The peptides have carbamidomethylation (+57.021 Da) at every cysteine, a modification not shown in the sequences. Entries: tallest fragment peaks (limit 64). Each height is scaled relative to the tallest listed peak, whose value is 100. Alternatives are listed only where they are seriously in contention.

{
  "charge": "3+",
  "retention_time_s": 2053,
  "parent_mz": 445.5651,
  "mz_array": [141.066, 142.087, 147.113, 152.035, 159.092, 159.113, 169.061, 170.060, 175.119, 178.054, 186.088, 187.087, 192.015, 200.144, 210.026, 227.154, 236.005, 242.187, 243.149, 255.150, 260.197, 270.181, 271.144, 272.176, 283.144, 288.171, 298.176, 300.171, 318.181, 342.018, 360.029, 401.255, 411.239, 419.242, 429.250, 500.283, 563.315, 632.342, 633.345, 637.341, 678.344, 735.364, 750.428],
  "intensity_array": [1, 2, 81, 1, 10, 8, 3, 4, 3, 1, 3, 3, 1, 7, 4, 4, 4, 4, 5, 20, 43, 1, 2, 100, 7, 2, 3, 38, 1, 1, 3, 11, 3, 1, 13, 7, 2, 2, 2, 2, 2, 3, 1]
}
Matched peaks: 500.283 -> y4; 175.119 -> y1; 169.061 -> b2-NH3; 186.088 -> b2; 637.341 -> y5; 750.428 -> y6
Leading candidate: GQAAGAELHPLDR
Estimated probability: 90%
Molecular formula: C56H91N19O19
Theoretical neutral mass: 1333.6739 Da
Error: -0.3 ppm
Backbone bonds with an ion: 5 of 12
Source protein: Uncharacterized protein (CHLRE_15g639550v5, A0A2K3CWP1)
Location: 299-311
Protein's organism: Chlamydomonas reinhardtii
Order not shown by the fragments: G1-Q2, A3-E7, P10-D12

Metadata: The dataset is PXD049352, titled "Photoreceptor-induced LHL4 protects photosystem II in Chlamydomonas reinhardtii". Organism(s): Chlamydomonas reinhardtii. The study examines how the LHC-like protein LHL4, induced by UV-B and blue light photoreceptor signalling in Chlamydomonas reinhardtii, protects photosystem II under light stress. Crosslinking mass spectrometry was applied to LHL4-containing blue native gel bands from thylakoids to map its interaction with monomeric photosystem II core complexes. Digestion protease: trypsin. Mass spectrometer: Orbitrap Exploris 480.